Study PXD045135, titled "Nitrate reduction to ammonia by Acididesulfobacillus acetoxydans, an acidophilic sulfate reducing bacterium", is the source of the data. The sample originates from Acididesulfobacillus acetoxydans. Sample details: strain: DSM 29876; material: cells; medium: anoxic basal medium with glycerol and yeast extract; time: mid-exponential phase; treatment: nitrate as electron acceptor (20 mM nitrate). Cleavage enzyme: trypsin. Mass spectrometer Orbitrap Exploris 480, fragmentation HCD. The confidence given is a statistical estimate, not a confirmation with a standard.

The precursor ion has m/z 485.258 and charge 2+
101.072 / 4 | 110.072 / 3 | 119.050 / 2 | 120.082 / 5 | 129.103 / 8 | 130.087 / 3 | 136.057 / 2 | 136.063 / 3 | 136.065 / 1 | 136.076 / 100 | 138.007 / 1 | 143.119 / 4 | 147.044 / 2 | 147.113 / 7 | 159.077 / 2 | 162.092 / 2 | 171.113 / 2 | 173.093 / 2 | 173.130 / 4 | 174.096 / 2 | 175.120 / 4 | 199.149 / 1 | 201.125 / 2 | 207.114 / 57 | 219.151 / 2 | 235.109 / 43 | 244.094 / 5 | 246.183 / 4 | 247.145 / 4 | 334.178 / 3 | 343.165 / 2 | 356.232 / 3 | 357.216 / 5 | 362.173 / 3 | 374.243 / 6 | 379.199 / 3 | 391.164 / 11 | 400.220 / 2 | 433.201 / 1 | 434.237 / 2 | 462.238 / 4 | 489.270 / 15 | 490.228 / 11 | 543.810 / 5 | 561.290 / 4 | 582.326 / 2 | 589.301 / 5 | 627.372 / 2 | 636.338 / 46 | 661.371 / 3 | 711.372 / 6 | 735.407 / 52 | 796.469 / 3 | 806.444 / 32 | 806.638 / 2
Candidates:
1. YAVFDQVK (prob. 99%)
Mods: none | Matched intensity: 83% | Bond coverage: 7 of 7 | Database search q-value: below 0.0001 | Source protein: Alcohol dehydrogenase (DEACI_1273, A0A8S0X475) | Protein positions: 68-75 | Residues whose order the peaks leave open: none
Assignments:
| m/z | ion |
|---|---|
| 136.08 | imm. Y |
| 207.11 | a2 |
| 735.41 | y6 |
| 636.34 | y5 |
| 235.11 | b2 |
| 806.44 | y7 |
| 489.27 | y4 |
| 391.16 | internal-FDQ |
| 129.10 | y1-H2O |
| 147.11 | y1 |
| 374.24 | y3 |
| 244.09 | internal-DQ |
| 357.22 | y3-NH3 |
| 120.08 | imm. F |
| 143.12 | internal-AV-CO |
| 101.07 | imm. Q |
| 247.15 | internal-VF |
| 246.18 | y2 |
| 362.17 | internal-VFD |
| 356.23 | y3-H2O |
| 334.18 | b3 |
| 130.09 | y1-NH3 |
| 219.15 | internal-VF-CO |
| 171.11 | internal-AV |
| 343.17 | internal-DQV |